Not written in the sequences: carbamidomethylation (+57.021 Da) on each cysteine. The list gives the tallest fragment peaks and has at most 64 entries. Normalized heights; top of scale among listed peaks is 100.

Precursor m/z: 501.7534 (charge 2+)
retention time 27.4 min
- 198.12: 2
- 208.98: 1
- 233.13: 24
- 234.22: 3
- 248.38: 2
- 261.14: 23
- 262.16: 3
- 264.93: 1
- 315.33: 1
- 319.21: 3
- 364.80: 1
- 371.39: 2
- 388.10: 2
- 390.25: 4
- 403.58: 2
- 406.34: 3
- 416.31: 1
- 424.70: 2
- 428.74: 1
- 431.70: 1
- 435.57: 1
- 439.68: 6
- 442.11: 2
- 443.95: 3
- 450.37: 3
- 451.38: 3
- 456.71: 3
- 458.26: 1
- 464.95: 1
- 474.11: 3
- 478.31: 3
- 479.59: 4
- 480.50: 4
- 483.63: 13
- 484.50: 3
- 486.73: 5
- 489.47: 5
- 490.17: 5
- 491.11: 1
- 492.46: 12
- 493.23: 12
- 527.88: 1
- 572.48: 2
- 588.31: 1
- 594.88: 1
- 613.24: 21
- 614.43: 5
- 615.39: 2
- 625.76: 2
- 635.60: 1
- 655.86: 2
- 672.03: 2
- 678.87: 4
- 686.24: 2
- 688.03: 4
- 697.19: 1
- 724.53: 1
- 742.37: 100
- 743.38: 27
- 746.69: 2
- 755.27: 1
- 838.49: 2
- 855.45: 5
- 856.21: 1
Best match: FLEYMATK
Confidence: 99%
Mass error: +3.0 ppm | Matched intensity: 59% | Bonds covered: 5 of 7 | Protein: Eukaryotic translation initiation factor 3 subunit A (Tb07.2F2.320, Q57VK2) | Residues: 446-453 | Species: Trypanosoma brucei | Precursor neutral mass: 1001.492 Da
Ion assignments:
* 233.13 = a2
* 261.14 = b2
* 319.21 = y3
* 390.25 = b3
* 450.37 = y4
* 613.24 = y5
* 614.43 = y5 isotope
* 742.37 = y6
* 743.38 = y6 isotope
* 855.45 = y7

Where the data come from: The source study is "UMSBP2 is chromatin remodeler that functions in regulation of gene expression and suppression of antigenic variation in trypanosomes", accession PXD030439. Organism of origin: Trypanosoma brucei. Sample details: material: cell lysate; treatment: affinity pull-down with TbUMSBP2 bait; extract: high-salt eluate, SDS-PAGE gel band, tryptic digest. The protein sample was treated with trypsin for digestion. Run on LTQ Orbitrap, fragmented with CID. Fragment tolerance: 0.5 m/z.